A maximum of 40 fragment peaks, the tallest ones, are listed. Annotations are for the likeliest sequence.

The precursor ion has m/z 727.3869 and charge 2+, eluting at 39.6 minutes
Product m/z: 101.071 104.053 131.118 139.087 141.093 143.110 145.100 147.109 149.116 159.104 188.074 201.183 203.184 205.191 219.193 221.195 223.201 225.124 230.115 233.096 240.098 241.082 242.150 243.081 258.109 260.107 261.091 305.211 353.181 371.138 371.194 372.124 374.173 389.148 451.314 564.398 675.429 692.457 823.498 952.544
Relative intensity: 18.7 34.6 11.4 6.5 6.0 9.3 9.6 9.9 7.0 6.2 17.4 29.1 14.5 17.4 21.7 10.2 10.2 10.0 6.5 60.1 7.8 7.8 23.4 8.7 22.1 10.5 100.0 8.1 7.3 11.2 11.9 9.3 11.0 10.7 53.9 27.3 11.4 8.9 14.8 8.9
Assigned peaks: 261.091 b2, 233.096 a2, 451.314 y1, 104.053 immonium M, 564.398 y2, 242.150 int. IQ, 258.109 int. QE, 101.071 immonium Q, 823.498 y4, 371.194 int. EIQ, 675.429 y3-NH3, 371.138 int. QEM-H2O, 374.173 b3, 389.148 int. QEM, 260.107 int. MQ, 692.457 y3, 952.544 y5, 243.081 b2-H2O, 305.211 intact tag, 240.098 int. QE-H2O, 353.181 int. EIQ-H2O, 230.115 int. QE-CO
Hits:
1) MEIQEMQLK[iTRAQ8plex] (0.50)
2) MELQEMQLK[iTRAQ8plex] (0.50)
I/L variants: identical fragment masses.
Measured neutral mass: 1452.759 Da

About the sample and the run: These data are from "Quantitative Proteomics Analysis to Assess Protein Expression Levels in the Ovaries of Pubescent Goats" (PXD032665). In terms of species, the sample is from Capra hircus. Sample details: strain: Anhui white goat; material: ovary; itraq mix: prepubertal and pubertal ovaries. The protein sample was treated with trypsin for digestion. The spectra were recorded on Q Exactive HF.